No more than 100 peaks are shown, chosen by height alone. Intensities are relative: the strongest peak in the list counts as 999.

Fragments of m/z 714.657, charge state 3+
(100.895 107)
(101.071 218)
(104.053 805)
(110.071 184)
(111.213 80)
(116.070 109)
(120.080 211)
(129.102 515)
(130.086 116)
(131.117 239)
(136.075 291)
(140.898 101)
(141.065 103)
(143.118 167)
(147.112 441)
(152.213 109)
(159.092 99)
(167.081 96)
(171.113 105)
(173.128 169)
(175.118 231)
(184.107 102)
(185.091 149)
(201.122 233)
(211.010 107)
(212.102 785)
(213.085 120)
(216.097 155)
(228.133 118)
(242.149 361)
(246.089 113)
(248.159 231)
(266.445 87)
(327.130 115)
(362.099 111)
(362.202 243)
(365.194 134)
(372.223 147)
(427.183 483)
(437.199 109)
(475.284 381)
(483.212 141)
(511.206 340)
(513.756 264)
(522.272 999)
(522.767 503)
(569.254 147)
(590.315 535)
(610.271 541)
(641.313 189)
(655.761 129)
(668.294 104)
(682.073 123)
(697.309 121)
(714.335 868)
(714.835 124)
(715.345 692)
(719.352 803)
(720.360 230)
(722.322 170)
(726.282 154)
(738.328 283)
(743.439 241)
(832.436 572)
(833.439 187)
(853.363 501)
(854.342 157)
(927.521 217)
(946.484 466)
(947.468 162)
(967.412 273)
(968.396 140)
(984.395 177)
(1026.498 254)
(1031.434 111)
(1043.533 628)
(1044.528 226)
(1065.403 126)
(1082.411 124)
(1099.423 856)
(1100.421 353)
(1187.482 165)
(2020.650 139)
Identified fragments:
ion	m/z
imm Q	101.071
imm M	104.053
imm H	110.071
y2-NH3++	116.070
y1-H2O	129.102
y1-NH3	130.086
y1	147.112
int PN-CO	184.107
int DP-CO	185.091
int PN	212.102
int DP	213.085
int NT	216.097
int VQ	228.133
b2	246.089
y2	248.159
int DPN	327.130
int DMD	362.099
y3	362.202
int QHV	365.194
b7++	427.183
y4	475.284
a4	483.212
b4	511.206
y9-NH3++	513.756
y9++	522.272
int PNLED	569.254
y5	590.315
b5	610.271
b11++	655.761
y6	719.352
y6 iso1	720.360
b6	738.328
y7	832.436
y7 iso1	833.439
b7	853.363
y8	946.484
b8	984.395
y9-NH3	1026.498
y9	1043.533
y9 iso1	1044.528
b9	1099.423
b9 iso1	1100.421
Proposed peptide: MNQHVQDMDPNLEDLNTK
P(correct): 99%
Modified residues: none | Molecular formula: C87H140N26O33S2 | Bond coverage: 15 of 17 | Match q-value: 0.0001 | Observed mass: 2140.949 Da | Order not shown by the fragments: M1-N2, Q3-H4

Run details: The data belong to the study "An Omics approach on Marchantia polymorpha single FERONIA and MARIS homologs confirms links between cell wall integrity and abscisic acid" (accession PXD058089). Sample: Marchantia polymorpha. Recorded for this sample: run type: fraction series; material: thallus with rhizoids; pooled conditions: Tak-1, Tak-2, Mpfer-1, Mpmri-1; extract: strong cation exchange fractionation; fraction: SCX fraction 7. Proteins were subjected to digestion with trypsin. Which instrument and fragmentation? Q Exactive Plus and HCD.